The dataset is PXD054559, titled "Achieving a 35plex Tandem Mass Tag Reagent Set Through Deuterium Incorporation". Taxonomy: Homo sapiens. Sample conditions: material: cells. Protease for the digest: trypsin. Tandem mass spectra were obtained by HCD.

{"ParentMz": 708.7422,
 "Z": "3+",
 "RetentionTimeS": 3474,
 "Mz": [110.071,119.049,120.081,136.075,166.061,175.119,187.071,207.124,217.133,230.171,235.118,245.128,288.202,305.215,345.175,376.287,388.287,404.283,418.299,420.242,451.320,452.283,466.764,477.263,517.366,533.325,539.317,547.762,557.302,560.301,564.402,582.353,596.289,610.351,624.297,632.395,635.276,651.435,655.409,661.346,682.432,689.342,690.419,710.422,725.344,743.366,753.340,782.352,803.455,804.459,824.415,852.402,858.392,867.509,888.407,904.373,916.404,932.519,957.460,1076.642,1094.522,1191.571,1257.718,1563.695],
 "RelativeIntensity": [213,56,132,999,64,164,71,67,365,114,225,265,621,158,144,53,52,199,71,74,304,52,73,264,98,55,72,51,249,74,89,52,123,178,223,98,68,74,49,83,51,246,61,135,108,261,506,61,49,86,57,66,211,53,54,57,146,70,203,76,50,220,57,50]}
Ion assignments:
m/z 451.320: y1
m/z 564.402: y2
m/z 651.435: y3
m/z 867.509: y5
m/z 533.325: y7++
m/z 404.283: b1
m/z 517.366: b2
m/z 632.395: b3
m/z 803.455: b5
m/z 1257.718: b9
m/z 376.287: a1
m/z 305.215: cleaved tag
Possible sequences:
* [TMTpro]-VLN[Deamidated]GNQQVVDTSLK[TMTpro] (high)
PTMs: a TMTpro tag on the N-terminus, deamidation on N3 and a TMTpro tag on K14; Calculated mass: 2123.2083 Da; Error: -1.7 ppm; Organism: Homo sapiens